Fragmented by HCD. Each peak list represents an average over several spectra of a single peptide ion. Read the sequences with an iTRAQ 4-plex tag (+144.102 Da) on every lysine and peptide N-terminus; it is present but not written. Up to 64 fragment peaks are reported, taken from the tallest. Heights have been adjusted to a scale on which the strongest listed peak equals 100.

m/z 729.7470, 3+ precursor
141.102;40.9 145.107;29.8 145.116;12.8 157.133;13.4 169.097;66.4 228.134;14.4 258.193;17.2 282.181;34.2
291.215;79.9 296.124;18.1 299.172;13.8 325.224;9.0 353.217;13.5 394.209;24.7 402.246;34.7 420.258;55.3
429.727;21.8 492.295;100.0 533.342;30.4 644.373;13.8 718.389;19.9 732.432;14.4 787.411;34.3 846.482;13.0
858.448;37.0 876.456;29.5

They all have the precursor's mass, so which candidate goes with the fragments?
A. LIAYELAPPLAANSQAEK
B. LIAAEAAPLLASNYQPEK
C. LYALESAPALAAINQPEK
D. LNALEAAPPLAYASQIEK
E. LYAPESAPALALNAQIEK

LYAPESAPALALNAQIEK (E). b and y ions matched in the spectrum: 3 for A, 3 for B, 4 for C, 4 for D and 9 for E.

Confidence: firm
Fragment assignments: 291.22 y1, 420.26 y2, 533.34 y3, 732.43 y5, 846.48 y6, 258.19 b1, 492.30 b3, 718.39 b5, 876.46 b7, 402.25 y2-H2O, 644.37 y4-NH3, 787.41 b6-H2O, 858.45 b7-H2O, 141.10 AP-CO internal, 169.10 AP internal, 228.13 LN internal, 282.18 PAL internal, 299.17 ALN internal, 353.22 APAL internal, 145.11 tag ion